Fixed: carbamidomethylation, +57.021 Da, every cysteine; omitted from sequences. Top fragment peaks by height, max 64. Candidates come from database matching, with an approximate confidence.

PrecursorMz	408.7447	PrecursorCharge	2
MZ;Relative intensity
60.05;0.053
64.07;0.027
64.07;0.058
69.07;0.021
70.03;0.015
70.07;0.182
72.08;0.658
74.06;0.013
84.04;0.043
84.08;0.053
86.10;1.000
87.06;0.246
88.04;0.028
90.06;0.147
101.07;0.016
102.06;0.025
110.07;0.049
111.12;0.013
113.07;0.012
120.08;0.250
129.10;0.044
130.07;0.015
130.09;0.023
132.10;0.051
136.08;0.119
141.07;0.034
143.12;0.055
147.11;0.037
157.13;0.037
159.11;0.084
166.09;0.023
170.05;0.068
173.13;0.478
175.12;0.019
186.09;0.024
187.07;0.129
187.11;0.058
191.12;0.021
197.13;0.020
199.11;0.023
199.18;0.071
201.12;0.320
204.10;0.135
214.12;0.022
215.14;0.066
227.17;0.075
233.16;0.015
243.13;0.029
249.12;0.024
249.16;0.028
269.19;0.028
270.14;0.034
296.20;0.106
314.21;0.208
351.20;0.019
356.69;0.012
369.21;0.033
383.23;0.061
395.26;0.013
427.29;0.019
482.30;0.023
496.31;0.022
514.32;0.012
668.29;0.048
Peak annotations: 86.10: imm(L/I), 72.08: imm(V), 173.13: a2, 201.12: b2, 87.06: imm(N), 314.21: b3, 90.06: y1, 204.10: y2, 187.07: y2-NH3, 296.20: b3-H2O, 159.11: int SV-CO, 227.17: int LL, 199.18: int LL-CO, 187.11: int SV, 60.05: a1, 186.09: y2-H2O, 214.12: int VN, 496.31: b5-H2O, 427.29: b4, 514.32: b5
Assignment: SLLLSVNA - 99%
Elemental formula: C36H65N9O12
Calculated monoisotopic mass: 815.4753 Da
Precursor mass error: -0.5 ppm
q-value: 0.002
Protein match: Neutral alpha-glucosidase AB (Ganab, Q8BHN3)
Taxon: Mus musculus
Measured neutral mass: 815.475 Da
Peptide ends: one end was not made by the enzyme
Order not fixed by the main ion series: S1-L2

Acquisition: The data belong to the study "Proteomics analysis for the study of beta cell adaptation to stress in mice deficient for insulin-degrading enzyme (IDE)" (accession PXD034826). Species: Mus musculus. Experimental condition: strain: NOD; material: pancreatic islets. Protein cleavage by trypsin. The spectra were recorded on timsTOF. Charge deconvolution was applied to those fragments whose charge was readable.